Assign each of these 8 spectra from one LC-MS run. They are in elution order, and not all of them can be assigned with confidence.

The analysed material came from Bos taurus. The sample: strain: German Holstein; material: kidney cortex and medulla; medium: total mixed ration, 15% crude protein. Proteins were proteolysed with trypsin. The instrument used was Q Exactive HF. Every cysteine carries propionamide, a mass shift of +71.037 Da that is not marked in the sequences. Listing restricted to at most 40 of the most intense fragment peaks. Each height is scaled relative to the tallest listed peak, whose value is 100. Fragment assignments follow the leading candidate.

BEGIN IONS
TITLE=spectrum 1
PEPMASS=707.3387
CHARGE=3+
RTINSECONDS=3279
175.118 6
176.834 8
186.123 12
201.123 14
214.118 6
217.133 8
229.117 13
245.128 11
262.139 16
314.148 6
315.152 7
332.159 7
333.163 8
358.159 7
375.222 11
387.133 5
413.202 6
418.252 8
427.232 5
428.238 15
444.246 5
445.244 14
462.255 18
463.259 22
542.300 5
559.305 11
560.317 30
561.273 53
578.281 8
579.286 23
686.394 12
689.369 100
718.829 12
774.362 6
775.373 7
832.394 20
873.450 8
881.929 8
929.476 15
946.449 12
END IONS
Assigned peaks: 175.118 (y1 +R) | 686.394 (y6) | 929.476 (y8 +NE) | 718.829 (y12^2) | 775.373 (y13^2 +L) | 832.394 (y14^2 +N) | 881.929 (y15^2 +V) | 946.449 (y16^2 +E) | 229.117 (b2 +VE) | 358.159 (b3 +E) | 201.123 (a2)
Peptide candidates:
1. VEEVNLPDCVNEGQVQVR with a sodium ion in place of a proton (+21.982 Da) (unlocalised): about even

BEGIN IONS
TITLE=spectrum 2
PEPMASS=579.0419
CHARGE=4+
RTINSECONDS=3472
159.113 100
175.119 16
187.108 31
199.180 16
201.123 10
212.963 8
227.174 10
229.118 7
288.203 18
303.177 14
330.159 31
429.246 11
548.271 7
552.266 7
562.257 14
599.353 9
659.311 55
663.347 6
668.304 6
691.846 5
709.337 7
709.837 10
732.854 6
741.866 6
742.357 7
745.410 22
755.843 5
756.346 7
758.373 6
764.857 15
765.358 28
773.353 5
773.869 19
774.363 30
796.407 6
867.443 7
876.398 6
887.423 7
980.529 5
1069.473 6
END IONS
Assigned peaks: 175.119 (y1 +R) | 303.177 (y3 +GA) | 562.257 (y6 +GSD) | 659.311 (y7 +P) | 330.159 (y7^2) | 758.373 (y8 +V) | 887.423 (y9 +E) | 796.407 (b7) | 980.529 (b9 +LA) | 668.304 (int(PPCDLA))
Peptide candidates:
1. ALKPPCDLAMQSVEVPGSDGAR with an M+1 precursor: highly likely
Matched intensity: 27%; Source protein: Long-chain-fatty-acid--CoA ligase (ACSL1, A0AAA9TPD6)

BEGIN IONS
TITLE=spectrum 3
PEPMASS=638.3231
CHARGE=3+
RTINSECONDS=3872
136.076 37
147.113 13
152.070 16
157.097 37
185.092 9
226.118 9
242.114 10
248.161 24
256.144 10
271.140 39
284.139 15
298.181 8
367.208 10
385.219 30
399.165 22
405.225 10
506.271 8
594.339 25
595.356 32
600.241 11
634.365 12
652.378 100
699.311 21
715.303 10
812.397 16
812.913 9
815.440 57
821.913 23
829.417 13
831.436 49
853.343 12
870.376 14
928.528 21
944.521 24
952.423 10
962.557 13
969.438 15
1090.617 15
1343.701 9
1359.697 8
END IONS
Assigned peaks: none
Peptide candidates: unknown

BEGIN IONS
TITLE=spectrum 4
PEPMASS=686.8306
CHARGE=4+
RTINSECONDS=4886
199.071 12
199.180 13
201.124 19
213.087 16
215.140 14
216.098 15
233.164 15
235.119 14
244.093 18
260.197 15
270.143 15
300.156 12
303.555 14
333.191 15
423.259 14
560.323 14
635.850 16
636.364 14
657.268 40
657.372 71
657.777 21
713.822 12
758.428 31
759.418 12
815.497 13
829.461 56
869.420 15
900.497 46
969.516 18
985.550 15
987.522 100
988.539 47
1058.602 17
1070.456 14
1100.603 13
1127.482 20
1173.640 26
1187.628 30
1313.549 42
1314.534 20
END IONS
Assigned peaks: 260.197 (y2 +LK) | 423.259 (y3 +Y) | 560.323 (y4 +H) | 657.372 (y5 +P) | 758.428 (y6 +T) | 829.461 (y7 +A) | 900.497 (y8 +A) | 987.522 (y9 +S) | 1100.603 (y10 +L) | 1187.628 (y11 +S) | 244.093 (b3 +N[Deamidated]GA) | 1127.482 (b11) | 1313.549 (b13 +GE) | 657.268 (b13^2) | 713.822 (b14^2 +I) | 969.516 (y9-H2O) | 216.098 (a3) | 201.124 (int(SL)) | 235.119 (int(PH)) | 270.143 (int(ATP)) | 300.156 (int(EAV))
Peptide candidates:
1. N[Deamidated]GANEGFHEAVGEIMSLSAATPHYLK: highly likely
Matched intensity: 65%; Source protein: Angiotensin-converting enzyme 2 (ACE2, Q58DD0)

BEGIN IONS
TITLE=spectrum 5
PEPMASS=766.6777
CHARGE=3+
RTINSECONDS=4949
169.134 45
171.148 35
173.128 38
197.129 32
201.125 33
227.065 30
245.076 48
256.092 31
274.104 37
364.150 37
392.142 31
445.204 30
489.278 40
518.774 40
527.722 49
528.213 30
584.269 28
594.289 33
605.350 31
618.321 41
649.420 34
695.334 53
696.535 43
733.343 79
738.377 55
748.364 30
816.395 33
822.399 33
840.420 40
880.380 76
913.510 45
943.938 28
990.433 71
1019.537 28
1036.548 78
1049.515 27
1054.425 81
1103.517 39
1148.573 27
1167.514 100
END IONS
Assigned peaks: 489.278 (y4) | 618.321 (y5 +E) | 733.343 (y6 +D) | 880.380 (y7 +M[Oxidation]) | 1054.425 (y8 +C) | 527.722 (y8^2) | 1167.514 (y9 +L) | 584.269 (y9^2) | 245.076 (b2 +ED) | 392.142 (b3 +F) | 990.433 (y8-CH4SO) | 1103.517 (y9-CH4SO) | 227.065 (b2-H2O) | 364.150 (a3)
Peptide candidates:
1. EDFVTFDYILCM[Oxidation]DESNLR with an M+1 precursor: highly likely
Matched intensity: 44%

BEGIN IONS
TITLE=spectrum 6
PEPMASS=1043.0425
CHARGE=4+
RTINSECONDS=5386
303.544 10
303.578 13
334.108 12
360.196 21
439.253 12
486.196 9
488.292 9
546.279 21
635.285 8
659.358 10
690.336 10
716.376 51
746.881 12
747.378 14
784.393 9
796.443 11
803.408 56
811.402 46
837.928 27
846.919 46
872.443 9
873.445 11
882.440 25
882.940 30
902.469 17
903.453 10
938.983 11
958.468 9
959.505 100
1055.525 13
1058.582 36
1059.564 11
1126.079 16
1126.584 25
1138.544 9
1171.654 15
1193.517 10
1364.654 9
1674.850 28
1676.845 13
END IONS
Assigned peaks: 360.196 (y3 +GQR) | 546.279 (y4 +W) | 659.358 (y5 +I) | 716.376 (y6 +G) | 803.408 (y7 +S) | 902.469 (y8 +V) | 959.505 (y9 +G) | 1058.582 (y10 +V) | 1171.654 (y11 +L) | 1674.850 (y16) | 837.928 (y16^2) | 796.443 (b8) | 690.336 (b14^2) | 746.881 (b15^2 +L) | 811.402 (b16^2 +E) | 846.919 (b17^2 +A) | 882.440 (b18^2 +A) | 938.983 (b19^2 +L) | 1126.079 (b22^2 +FNL) | 873.445 (b18-H2O^2) | 747.378 (b15^2 isotope) | 882.940 (b18^2 isotope) | 1126.584 (b22^2 isotope)
Peptide candidates:
1. NPLSLAISGSGHCALEAALFNLLEPGDSFLVGVSGIWGQR with an M+2 precursor: highly likely
Matched intensity: 79%; Source protein: Alanine--glyoxylate aminotransferase (AGXT, A7MBF1)

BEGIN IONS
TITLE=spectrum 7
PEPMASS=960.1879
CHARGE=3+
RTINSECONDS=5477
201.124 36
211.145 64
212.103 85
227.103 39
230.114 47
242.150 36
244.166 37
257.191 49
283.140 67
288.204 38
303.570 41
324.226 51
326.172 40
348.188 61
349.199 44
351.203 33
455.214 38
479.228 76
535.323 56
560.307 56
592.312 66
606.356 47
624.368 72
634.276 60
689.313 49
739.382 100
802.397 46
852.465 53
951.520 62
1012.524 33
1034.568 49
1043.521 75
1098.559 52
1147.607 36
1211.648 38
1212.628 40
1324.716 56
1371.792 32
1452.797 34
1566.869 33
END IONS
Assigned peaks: 348.188 (y3 +NSK) | 479.228 (y4 +M) | 592.312 (y5 +L) | 739.382 (y6 +F) | 852.465 (y7 +I) | 951.520 (y8 +V) | 1098.559 (y9 +M[Oxidation]) | 1211.648 (y10 +L) | 1452.797 (y12 +QL) | 230.114 (b3 +AAS) | 624.368 (b7) | 1034.568 (y9-CH4SO) | 212.103 (b3-H2O) | 283.140 (b4-H2O) | 606.356 (b7-H2O) | 211.145 (int(PL)) | 227.103 (int(PE)) | 242.150 (int(LQ)) | 324.226 (int(PLL)) | 326.172 (int(PEV)) | 455.214 (int(PEVE)) | 689.313 (int(PEVEAY))
Peptide candidates:
1. AASAPLLPEVEAYLQLLM[Oxidation]VIFLMNSK with an M+1 precursor: highly likely
Matched intensity: 61%; Source protein: 26S proteasome non-ATPase regulatory subunit 3 (PSMD3, Q2KJ46)

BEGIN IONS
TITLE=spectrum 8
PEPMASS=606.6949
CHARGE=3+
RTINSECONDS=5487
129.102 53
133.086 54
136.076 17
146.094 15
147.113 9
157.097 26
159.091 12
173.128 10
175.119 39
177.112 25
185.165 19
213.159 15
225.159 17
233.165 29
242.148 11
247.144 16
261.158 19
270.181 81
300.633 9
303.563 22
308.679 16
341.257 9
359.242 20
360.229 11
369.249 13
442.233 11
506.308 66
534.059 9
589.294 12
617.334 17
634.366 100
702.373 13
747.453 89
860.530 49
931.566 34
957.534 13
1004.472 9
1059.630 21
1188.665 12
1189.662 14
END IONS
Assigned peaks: 175.119 (y1 +R) | 359.242 (y3 +AL) | 506.308 (y4 +F) | 634.366 (y5 +Q) | 747.453 (y6 +I) | 860.530 (y7 +L) | 931.566 (y8 +A) | 1059.630 (y9 +Q) | 1188.665 (y10 +E) | 157.097 (b2 +GV) | 270.181 (b3 +L) | 369.249 (b4 +V) | 957.534 (b9) | 617.334 (y5-NH3) | 129.102 (a2) | 341.257 (a4) | 185.165 (int(VL-CO)) | 213.159 (int(VL)) | 233.165 (int(FL-CO)) | 242.148 (int(IQ)) | 247.144 (int(VF)) | 261.158 (int(FL)) | 360.229 (int(LVF)) | 1189.662 (y10 isotope)
Peptide candidates:
1. GVLVFLEQALIQFALR with an M+1 precursor: almost certain
Matched intensity: 75%; Source protein: Serine--tRNA ligase, cytoplasmic (SARS1, Q9GMB8)